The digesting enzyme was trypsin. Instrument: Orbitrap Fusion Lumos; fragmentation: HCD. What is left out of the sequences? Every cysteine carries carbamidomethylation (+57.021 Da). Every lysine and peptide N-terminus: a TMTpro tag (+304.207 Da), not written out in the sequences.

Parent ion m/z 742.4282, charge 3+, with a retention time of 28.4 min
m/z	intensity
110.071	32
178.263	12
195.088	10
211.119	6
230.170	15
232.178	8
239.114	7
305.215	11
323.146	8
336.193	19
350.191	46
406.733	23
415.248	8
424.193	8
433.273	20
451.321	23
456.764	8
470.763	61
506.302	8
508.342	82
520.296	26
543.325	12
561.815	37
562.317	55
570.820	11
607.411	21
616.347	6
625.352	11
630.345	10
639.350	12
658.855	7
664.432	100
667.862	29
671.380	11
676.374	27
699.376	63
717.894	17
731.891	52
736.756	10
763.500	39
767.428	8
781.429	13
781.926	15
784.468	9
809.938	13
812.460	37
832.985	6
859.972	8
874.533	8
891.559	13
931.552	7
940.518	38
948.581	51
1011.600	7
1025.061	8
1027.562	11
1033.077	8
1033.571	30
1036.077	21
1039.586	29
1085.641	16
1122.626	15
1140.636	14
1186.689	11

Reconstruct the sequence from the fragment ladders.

For the precursor at m/z 742.4282 in charge state 3+, the neutral mass is 2224.263 Da.

y ladder, starting at 19.018 for water plus a proton, read from the C-terminus:
y1 451.321: +432.303 = K(+304.21)
y2 508.342: +57.021 = G
y3 607.411: +99.069 = V
y4 664.432: +57.021 = G
y5 763.500: +99.068 = V
y6 891.559: +128.059 = Q
y7 948.581: +57.022 = G
y8 1085.641: +137.060 = H
y9 1186.689: +101.048 = T
Last y -> MH+ (whole peptide): 1038.58 = residues not identified by this step

The b series goes from the N-terminus, and its starting value is a proton (1.007):
b1 433.273: +432.266 = Q with the terminal +304.21
b2 562.317: +129.044 = E
b3 699.376: +137.059 = H
b4 812.460: +113.084 = L/I
b5 940.518: +128.058 = Q
b6 1039.586: +99.068 = V
b7 1140.636: +101.050 = T

With a calculated mass of 2224.257 Da, QEHIQVTHGQVGVGK is the matched peptide. These steps cannot tell L from I.

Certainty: almost certain, 99%
Assignments: y4 (664.43), y2 (508.34), b3 (699.38), b5++ (470.76), b2 (562.32), b10++ (731.89), y7 (948.58), b3++ (350.19), y5 (763.50), b5 (940.52), b7-H2O++ (561.82), b4 (812.46), immonium H (110.07), b9++ (667.86), b6 (1039.59), b6++ (520.30), b4++ (406.73), y1 (451.32), y3 (607.41), b1 (433.27), y8 (1085.64), b11++ isotope (781.93), b7-H2O (1122.63), b7 (1140.64), b12++ (809.94), b11++ (781.43), y6 (891.56), y8++ (543.33), b8++ (639.35), y9 (1186.69), a3 (671.38), tag ion (305.22), b7++ (570.82), prec-NH3+++ (736.76), internal HG (195.09), b8-H2O++ (630.35), a4 (784.47), y6-NH3 (874.53), internal HGQ (323.15), internal THGQ (424.19), b9-H2O++ (658.86), internal TH (239.11), y7-NH3 (931.55), internal TH-CO (211.12)